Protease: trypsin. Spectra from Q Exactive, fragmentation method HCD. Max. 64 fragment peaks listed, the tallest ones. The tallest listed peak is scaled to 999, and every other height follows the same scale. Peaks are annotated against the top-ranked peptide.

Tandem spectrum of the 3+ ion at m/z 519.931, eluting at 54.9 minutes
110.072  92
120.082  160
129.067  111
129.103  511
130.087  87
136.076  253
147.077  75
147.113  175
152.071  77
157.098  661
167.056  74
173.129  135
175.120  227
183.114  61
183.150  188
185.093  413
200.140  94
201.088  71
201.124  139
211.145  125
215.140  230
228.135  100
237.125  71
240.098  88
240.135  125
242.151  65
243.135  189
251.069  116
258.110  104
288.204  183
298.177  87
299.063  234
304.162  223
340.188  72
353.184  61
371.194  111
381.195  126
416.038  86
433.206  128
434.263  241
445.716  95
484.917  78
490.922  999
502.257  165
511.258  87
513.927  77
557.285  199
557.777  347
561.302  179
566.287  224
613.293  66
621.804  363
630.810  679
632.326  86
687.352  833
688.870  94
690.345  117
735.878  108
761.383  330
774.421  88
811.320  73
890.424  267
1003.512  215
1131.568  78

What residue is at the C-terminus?
Arginine, i.e. R.

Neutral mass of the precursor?
First m/z − 1.00728, then × 3: 1556.771 Da.

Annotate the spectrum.
mz,ion
175.120,y1
304.162,y2
433.206,y3
561.302,y4
690.345,y5
761.383,y6
381.195,y6²⁺
890.424,y7
445.716,y7²⁺
1003.512,y8
502.257,y8²⁺
1131.568,y9
566.287,y9²⁺
630.810,y10²⁺
687.352,y11²⁺
735.878,y12²⁺
490.922,y12³⁺
185.093,b2
298.177,b3
557.285,y9-H2O²⁺
557.777,y9-NH3²⁺
621.804,y10-H2O²⁺
157.098,a2
513.927,parent-H2O³⁺
183.150,int. PL-CO
201.088,int. EA
211.145,int. PL
215.140,int. LE-CO
240.098,int. EQ-H2O
242.151,int. QL
243.135,int. LE
258.110,int. EQ
340.188,int. PLE
353.184,int. LEQ-H2O
371.194,int. LEQ

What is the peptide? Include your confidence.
{"SPLEQLEAEKEER": "very strong"}